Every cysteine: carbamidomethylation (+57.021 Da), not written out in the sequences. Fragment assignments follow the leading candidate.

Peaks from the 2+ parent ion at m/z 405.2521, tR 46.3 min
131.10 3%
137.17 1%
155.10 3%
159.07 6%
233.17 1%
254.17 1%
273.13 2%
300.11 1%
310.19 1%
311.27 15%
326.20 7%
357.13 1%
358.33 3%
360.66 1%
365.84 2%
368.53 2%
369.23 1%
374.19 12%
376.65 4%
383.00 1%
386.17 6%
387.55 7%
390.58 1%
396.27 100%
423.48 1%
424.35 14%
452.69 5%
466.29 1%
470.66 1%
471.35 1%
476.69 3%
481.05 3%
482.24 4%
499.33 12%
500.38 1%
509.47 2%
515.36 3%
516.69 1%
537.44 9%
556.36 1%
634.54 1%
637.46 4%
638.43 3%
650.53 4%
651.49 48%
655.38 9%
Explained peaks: 155.10 y1 +K[Label:13C(6)15N(2)], 311.27 y3 +GV, 424.35 y4 +L, 537.44 y5 +L, 651.49 y6 +N, 326.20 y6²⁺, 159.07 b2 +GT, 386.17 b4 +NL, 499.33 b5 +L, 655.38 b7 +GV, 482.24 b5-NH3, 637.46 b7-H2O, 131.10 a2, 358.33 a4, 396.27 prec-H2O²⁺, 500.38 b5 iso1
First choice: GTNLLGVK[Label:13C(6)15N(2)]
Certainty: 0.99
Alternatives: none close
Modified residues: a heavy SILAC label on K8; Calculated mass: 808.4898 Da; Error: -0.2 ppm; Matched intensity: 76%; Backbone bonds with an ion: 5 of 7; Protein's organism: Staphylococcus aureus; Neutral mass: 808.490 Da; Order not shown by the fragments: G1-T2, G6-V7

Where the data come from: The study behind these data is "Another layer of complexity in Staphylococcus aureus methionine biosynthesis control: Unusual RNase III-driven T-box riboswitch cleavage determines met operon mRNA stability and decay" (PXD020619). Sampled organism(s): Staphylococcus aureus subsp. aureus str. Newman. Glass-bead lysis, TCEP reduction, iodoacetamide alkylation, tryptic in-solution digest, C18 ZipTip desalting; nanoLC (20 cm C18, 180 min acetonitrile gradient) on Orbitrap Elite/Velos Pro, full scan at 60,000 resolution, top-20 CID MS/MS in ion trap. Peptides were generated by digestion with trypsin. Spectra were acquired by CID fragmentation. The fragment scans are low resolution (about ±0.5 m/z).